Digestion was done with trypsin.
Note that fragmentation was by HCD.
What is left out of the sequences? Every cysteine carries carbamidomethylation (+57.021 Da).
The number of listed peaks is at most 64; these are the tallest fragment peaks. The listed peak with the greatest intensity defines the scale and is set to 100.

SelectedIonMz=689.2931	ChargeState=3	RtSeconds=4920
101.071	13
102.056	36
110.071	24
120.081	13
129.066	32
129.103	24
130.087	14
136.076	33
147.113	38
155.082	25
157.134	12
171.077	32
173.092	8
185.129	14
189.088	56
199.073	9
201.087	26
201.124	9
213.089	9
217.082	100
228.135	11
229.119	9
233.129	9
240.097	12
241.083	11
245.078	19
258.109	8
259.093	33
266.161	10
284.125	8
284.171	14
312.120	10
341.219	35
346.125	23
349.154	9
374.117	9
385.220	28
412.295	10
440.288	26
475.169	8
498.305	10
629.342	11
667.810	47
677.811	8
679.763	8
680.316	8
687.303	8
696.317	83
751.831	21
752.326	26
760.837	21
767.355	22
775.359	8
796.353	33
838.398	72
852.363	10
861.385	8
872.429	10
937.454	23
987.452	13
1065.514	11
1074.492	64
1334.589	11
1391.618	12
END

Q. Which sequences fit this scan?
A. TDEEAEGPYSDNEMLTHK
Estimated confidence: 99%

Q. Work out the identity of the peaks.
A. E immonium (102.056) | H immonium (110.071) | y1-H2O (129.103) | y1-NH3 (130.087) | Y immonium (136.076) | y1 (147.113) | int GP (155.082) | int EA-CO (173.092) | a2 (189.088) | b2-H2O (199.073) | int EA (201.087) | b2 (217.082) | int AEG-H2O (240.097) | int EE-H2O (241.083) | int DE (245.078) | int AEG (258.109) | int EE (259.093) | y2-H2O (266.161) | int EGP (284.125) | y2 (284.171) | b3 (346.125) | int DEE (374.117) | y3 (385.220) | b4 (475.169) | y4 (498.305) | y5 (629.342) | y11²⁺ (667.810) | y12-H2O²⁺ (687.303) | y12²⁺ (696.317) | y13-H2O²⁺ (751.831) | y13-NH3²⁺ (752.326) | y13²⁺ (760.837) | y14²⁺ (796.353) | y15-NH3²⁺ (852.363) | y7 (872.429) | y8 (987.452) | y9 (1074.492) | y11 (1334.589) | y12 (1391.618)

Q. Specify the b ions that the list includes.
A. b2, b3 and b4.